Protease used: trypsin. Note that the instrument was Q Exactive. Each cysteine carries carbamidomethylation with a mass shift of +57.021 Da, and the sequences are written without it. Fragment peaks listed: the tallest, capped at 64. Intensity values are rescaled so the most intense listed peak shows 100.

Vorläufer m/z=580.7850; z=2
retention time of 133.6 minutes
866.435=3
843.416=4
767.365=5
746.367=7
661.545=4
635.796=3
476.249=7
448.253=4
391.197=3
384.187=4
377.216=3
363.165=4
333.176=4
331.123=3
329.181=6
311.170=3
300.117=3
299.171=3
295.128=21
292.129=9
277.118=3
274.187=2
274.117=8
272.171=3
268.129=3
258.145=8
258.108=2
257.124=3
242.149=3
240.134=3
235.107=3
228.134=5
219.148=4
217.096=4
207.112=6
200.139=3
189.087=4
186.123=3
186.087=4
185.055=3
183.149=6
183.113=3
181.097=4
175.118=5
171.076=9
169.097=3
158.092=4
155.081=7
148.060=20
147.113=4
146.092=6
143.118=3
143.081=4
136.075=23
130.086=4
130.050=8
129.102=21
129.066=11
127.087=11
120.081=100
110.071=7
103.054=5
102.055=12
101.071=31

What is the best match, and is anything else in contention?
{"FSGLAYQVFE": 0.99}

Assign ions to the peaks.
Imm-Q 101.07; Imm-E 102.06; Imm-F 120.08; y1-H2O 130.05; Imm-Y 136.08; y1 148.06; internal QV-CO 200.14; a2 207.11; b2-H2O 217.10; internal QV 228.13; b2 235.11; internal SGL-H2O 240.13; internal GLA 242.15; internal SGL 258.15; b3-H2O 274.12; y2-H2O 277.12; b3 292.13; y2 295.13; internal SGLA 329.18; internal AYQ 363.17; internal YQV 391.20; a5 448.25; b5 476.25; b7 767.37; b8 866.44

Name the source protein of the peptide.
Bm7191 (Bm7191, A0A0I9NBN2), residues 632 to 641.